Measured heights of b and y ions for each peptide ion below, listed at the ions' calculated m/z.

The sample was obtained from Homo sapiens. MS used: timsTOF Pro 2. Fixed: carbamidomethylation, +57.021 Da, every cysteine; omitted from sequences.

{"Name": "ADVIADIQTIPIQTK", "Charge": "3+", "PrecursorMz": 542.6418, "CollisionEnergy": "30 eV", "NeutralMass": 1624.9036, "mz": [248.160,286.140,293.682,376.219,399.224,470.261,489.303,585.288,586.356,698.372,699.440,800.488,928.546,1227.694], "RelativeIntensity": [58.3,48.5,64.4,84.4,46.4,42.7,24.4,50.1,100.0,28.5,23.0,40.7,49.1,21.0], "label": ["y2","b3","y5^2","y3","b4","b5","y4","b6","y5","b7","y6","y7","y8","y11"]}

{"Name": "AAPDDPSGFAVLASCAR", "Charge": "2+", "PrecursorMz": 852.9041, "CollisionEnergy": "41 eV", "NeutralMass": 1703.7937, "mz": [470.188,493.219,564.256,567.241,654.273,677.340,776.408,847.445,858.363,929.400,994.514,1028.468,1051.535,1138.567,1235.620], "RelativeIntensity": [58.5,100.0,50.6,36.3,47.4,40.5,26.8,34.3,33.0,32.7,33.7,41.5,32.0,9.5,15.7], "label": ["b5","y4","y5","b6","b7","y6","y7","y8","b9","b10","y9","b11","y10","y11","y12"]}

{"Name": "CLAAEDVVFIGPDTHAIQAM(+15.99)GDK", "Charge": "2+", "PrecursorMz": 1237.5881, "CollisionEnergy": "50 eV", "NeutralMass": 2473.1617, "mz": [345.159,537.234,545.239,660.266,759.334,1175.577], "RelativeIntensity": [74.6,100.0,97.6,87.7,63.9,57.4], "label": ["b3","y5","b5","b6","b7","b11"]}

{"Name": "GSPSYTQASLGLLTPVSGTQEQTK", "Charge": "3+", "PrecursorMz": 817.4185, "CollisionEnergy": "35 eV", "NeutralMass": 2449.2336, "mz": [248.160,329.146,376.219,492.209,505.262,537.775,588.299,593.257,633.320,644.841,701.383,721.315,729.894,734.368,786.436,791.389,792.352,829.952,878.421,879.384,929.499,977.490,980.023,992.468,1049.490,1074.543,1162.574,1175.590,1275.658,1288.674,1376.706,1659.859], "RelativeIntensity": [38.1,22.3,23.2,30.2,29.1,100.0,75.1,52.1,24.3,29.1,16.2,23.0,30.2,27.0,14.3,15.7,28.5,24.9,36.6,22.3,22.3,20.9,30.2,27.7,17.4,67.0,14.1,14.3,14.3,18.9,22.8,11.7], "label": ["y2","b4","y3","b5","y4","y10^2","y11^2","b6","y5","y12^2","y13^2","b7","y14^2","y6","y15^2","y7","b8","y16^2","y8","b9","y18^2","y9","y19^2","b10","b11","y10","b12","y11","b13","y12","b14","b17"]}

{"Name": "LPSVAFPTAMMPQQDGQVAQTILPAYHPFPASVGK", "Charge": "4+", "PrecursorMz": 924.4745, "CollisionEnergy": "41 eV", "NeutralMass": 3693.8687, "mz": [390.235,468.282,799.440,863.470,884.488,948.523,1015.528,1146.569,1275.161], "RelativeIntensity": [100.0,63.1,90.2,49.6,85.0,95.5,62.4,61.7,67.7], "label": ["y4","b5","y15^2","y16^2","b9","y18^2","b10","b11","y24^2"]}